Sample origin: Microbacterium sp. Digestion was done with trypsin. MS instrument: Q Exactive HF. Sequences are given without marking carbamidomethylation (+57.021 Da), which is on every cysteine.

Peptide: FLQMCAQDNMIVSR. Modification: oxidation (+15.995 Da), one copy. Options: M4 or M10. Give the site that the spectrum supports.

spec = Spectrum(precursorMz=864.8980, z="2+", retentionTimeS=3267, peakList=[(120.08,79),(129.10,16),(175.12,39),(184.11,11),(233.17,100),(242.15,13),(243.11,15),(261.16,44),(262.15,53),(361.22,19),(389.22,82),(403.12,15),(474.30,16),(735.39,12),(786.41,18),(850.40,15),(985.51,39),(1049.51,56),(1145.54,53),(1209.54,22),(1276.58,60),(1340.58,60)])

The answer is M10, corresponding to FLQMCAQDNM(+15.99)IVSR. M10, not M4, is consistent with y(7) at 850.40, y(9) at 1049.51 and y(10) at 1209.54.

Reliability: high, 99%
Peak labels:
175.12  y(1)
262.15  y(2)
361.22  y(3)
474.30  y(4)
735.39  y(6)
850.40  y(7)
1049.51  y(9)
1209.54  y(10)
1340.58  y(11)
261.16  b(2)
389.22  b(3)
786.41  y(7)-64
985.51  y(9)-64
1145.54  y(10)-64
1276.58  y(11)-64
233.17  a(2)
242.15  LQ internal
120.08  immonium F